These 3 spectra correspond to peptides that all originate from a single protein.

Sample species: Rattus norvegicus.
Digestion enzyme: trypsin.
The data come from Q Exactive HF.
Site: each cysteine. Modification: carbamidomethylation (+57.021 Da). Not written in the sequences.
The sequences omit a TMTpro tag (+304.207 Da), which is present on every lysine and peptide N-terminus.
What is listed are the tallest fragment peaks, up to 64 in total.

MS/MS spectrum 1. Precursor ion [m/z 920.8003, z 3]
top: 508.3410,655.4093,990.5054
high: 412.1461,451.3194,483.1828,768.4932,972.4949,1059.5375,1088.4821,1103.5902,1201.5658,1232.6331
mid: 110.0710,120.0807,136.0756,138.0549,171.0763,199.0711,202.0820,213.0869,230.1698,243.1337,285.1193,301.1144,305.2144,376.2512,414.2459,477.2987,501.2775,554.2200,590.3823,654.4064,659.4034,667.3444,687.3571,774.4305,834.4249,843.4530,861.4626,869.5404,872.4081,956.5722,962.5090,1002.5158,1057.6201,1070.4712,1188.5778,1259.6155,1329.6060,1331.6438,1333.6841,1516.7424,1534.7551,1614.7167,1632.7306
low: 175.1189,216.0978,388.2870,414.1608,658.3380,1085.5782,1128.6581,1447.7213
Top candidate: ATLS[Phospho]DSEIETNSATSTIFGK (confident)
Identified fragments: y(3) = 655.4093 | b(7)-H3PO4 = 990.5054 | y(2) = 508.3410 | b(8)-H3PO4 = 1103.5902 | b(9)-H3PO4 = 1232.6331 | b(7) = 1088.4821 | b(8) = 1201.5658 | y(1) = 451.3194 | y(4) = 768.4932 | y(5) = 869.5404 | y(6) = 956.5722 | y(7) = 1057.6201 | b(7)-H2O = 1070.4712 | b(5)-H3PO4 = 774.4305 | y(16)²⁺ = 1002.5158 | b(12) = 1632.7306 | b(1) = 376.2512 | b(6)-H3PO4 = 861.4626 | b(12)-H3PO4 = 1534.7551 | Imm-F = 120.0807 | whole tag = 305.2144 | b(12)-H2O = 1614.7167 | b(5) = 872.4081 | b(3) = 590.3823 | b(2) = 477.2987 | NS internal = 202.0820 | b(10)-H3PO4 = 1333.6841 | EI internal = 243.1337 | b(4)-H3PO4 = 659.4034 | TN internal = 216.0978 | b(11)-H3PO4 = 1447.7213 | y(8) = 1128.6581

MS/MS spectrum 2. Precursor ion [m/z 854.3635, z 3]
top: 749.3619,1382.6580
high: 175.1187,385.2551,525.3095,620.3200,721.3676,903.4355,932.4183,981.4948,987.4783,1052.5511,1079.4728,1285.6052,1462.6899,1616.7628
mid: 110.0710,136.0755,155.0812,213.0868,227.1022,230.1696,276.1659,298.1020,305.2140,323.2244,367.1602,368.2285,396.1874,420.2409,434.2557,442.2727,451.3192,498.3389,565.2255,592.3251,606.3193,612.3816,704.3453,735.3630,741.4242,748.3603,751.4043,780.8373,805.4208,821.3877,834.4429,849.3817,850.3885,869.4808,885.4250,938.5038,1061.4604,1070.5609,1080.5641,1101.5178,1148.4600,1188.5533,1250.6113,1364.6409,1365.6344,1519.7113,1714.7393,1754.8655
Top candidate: EGEEPGPDS[Phospho]ENS[Phospho]QENLPLR (confident)
Identified fragments: b(4) = 749.3619 | y(3) = 385.2551 | b(3) = 620.3200 | y(1) = 175.1187 | a(4) = 721.3676 | b(6) = 903.4355 | y(9)-H3PO4 = 1052.5511 | y(8)-H3PO4 = 938.5038 | y(6) = 741.4242 | y(5) = 612.3816 | y(4) = 498.3389 | b(1) = 434.2557 | PGPD internal = 367.1602 | whole tag = 305.2140 | y(7) = 869.4808 | y(3)-NH3 = 368.2285 | b(6)-H2O = 885.4250 | y(13)-H3PO4²⁺ = 780.8373 | y(15)-H3PO4 = 1714.7393 | a(3) = 592.3251

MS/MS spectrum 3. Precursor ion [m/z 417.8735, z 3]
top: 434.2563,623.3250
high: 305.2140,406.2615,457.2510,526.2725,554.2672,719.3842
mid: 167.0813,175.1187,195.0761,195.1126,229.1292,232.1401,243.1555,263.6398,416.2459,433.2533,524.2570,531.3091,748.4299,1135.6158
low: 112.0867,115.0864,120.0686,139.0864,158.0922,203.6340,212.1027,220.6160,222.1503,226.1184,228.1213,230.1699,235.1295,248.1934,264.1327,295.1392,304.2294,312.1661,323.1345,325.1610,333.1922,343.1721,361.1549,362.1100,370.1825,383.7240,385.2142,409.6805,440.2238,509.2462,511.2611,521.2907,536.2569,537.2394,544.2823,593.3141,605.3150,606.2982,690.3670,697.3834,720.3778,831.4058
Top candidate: EPPS[Phospho]PQGR (confident)
Identified fragments: b(1) = 434.2563 | y(6)-H3PO4 = 623.3250 | whole tag = 305.2140 | y(4) = 457.2510 | a(1) = 406.2615 | y(5)-H3PO4 = 526.2725 | y(4)²⁺ = 229.1292 | b(2) = 531.3091 | y(5)-H3PO4²⁺ = 263.6398 | y(2) = 232.1401 | y(1) = 175.1187 | PP internal = 195.1126 | y(3)-NH3 = 343.1721 | y(7)-H3PO4 = 720.3778 | y(1)-NH3 = 158.0922 | PQ internal = 226.1184 | y(7)²⁺ = 409.6805 | y(6)-H3PO4²⁺ = 312.1661 | y(4)-NH3²⁺ = 220.6160 | precursor-H3PO4³⁺ = 385.2142 | b(4)-H3PO4 = 697.3834 | y(6)²⁺ = 361.1549 | y(4)-NH3 = 440.2238 | PPS[Phospho] internal = 362.1100 | Imm-R-NH3 = 112.0867

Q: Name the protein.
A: MAP kinase-activating death domain protein (Madd, O08873).